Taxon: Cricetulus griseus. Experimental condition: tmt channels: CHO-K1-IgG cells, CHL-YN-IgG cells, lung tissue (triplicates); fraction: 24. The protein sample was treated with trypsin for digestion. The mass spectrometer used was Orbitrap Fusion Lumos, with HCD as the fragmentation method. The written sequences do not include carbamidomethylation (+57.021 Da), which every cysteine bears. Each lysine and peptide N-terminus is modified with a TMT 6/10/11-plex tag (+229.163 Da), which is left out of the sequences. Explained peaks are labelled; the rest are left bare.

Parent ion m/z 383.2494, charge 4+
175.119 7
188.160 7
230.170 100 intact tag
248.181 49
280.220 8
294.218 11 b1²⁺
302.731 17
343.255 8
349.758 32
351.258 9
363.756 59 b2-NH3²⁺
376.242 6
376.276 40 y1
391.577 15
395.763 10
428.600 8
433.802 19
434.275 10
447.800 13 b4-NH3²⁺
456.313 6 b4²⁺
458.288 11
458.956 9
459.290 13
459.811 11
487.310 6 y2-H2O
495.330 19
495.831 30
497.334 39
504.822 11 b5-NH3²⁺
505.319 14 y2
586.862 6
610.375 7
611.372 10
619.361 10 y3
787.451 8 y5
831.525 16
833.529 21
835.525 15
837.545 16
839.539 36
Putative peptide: KRPANEK - confident
Mass error: +1.8 ppm
Matched intensity: 38%
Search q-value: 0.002
Taxon: Cricetulus griseus
Precursor neutral mass: 1528.968 Da
Order taken from the database: P3-A4